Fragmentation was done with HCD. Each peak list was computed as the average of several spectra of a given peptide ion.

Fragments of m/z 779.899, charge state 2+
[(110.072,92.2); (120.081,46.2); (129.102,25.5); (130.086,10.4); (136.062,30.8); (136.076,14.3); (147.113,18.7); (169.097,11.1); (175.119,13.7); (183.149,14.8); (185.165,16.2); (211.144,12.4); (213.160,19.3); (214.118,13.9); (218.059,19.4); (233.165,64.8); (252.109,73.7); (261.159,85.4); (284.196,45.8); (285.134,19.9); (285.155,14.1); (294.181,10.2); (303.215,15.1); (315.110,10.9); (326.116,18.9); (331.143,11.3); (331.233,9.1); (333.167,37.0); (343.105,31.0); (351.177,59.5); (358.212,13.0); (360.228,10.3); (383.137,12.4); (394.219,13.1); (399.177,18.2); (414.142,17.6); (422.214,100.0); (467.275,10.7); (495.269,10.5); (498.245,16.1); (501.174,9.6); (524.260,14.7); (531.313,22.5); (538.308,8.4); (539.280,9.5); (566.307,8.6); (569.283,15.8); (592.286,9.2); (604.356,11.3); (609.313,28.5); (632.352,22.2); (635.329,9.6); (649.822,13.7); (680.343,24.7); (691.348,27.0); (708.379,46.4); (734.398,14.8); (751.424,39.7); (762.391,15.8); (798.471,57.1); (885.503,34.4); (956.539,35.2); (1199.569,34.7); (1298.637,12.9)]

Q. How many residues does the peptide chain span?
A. Length: 14 residues.

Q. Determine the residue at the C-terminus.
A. It is lysine (K).

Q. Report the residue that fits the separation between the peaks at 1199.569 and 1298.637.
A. The gap amounts to 99.068; the matching residue is valine (V) at residue mass 99.068.

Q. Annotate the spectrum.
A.
- y1+ +K, 147.113
- y3+ +AL, 331.233
- y5+ +AE, 531.313
- y8+ +PAV, 798.471
- y9+ +S, 885.503
- y10+ +A, 956.539
- y11+ +Y[+79.9663], 1199.569
- y12+ +V, 1298.637
- y12++, 649.822
- b2+ +FL, 261.159
- b3+ +V, 360.228
- y1-H2O+, 129.102
- y1-NH3+, 130.086
- a2+, 233.165
- int. VY[+79.9663]A, 414.142
- int. VY[+79.9663]AS, 501.174
- int. PAVAEA, 539.280
- imm F, 120.081
- imm Y, 136.076

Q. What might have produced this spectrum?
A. FLVY[+79.9663]ASPAVAEALK
Chance of being right: 99%